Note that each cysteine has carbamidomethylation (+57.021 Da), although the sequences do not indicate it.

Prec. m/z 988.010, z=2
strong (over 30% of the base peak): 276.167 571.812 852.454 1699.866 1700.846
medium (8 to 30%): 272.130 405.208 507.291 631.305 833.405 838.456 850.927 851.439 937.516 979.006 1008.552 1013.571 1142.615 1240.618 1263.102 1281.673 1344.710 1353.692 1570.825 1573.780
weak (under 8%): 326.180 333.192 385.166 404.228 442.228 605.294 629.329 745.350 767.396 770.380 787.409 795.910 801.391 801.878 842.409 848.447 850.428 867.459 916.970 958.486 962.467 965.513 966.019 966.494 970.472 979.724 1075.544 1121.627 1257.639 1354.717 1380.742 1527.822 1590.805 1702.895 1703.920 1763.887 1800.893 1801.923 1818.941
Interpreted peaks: y2+ 276.167 | y3+ 405.208 | b5+ 442.228 | y8++ 507.291 | y9++ 571.812 | b6+ 605.294 | y10++ 629.329 | y5+ 631.305 | y12++ 767.396 | y6-NH3+ 770.380 | y6+ 787.409 | y13++ 795.910 | b8+ 833.405 | b15++ 850.428 | y14++ 852.454 | y15++ 916.970 | precursor-H2O++ 979.006 | y8+ 1013.571 | b10+ 1075.544 | y9+ 1142.615 | y10-NH3+ 1240.618 | y10+ 1257.639 | b12+ 1344.710 | y11-NH3+ 1353.692 | b14+ 1570.825 | y13-NH3+ 1573.780 | y13+ 1590.805 | b15+ 1699.866 | y14+ 1703.920 | b16+ 1800.893
Proposed peptide: AAELGYIDEIIRPEETR - very high, 99%
Theoretical neutral mass: 1974.0058 Da; Backbone bonds with an ion: 14 of 16; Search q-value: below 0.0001; Stretches of unproven order: P13-E14

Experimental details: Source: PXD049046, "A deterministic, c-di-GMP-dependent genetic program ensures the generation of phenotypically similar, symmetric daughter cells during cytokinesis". The biological source of the sample is Myxococcus xanthus. Conditions of this sample: material: cells; treatment: biotin 100 µM and cephalexin 35 µg/ml; time: 4 h; medium: 1% CTT liquid medium; extract: streptavidin enrichment of biotinylated proteins, on-bead tryptic digest. Enzyme: trypsin. Spectra from Orbitrap Exploris 480, fragmentation method HCD.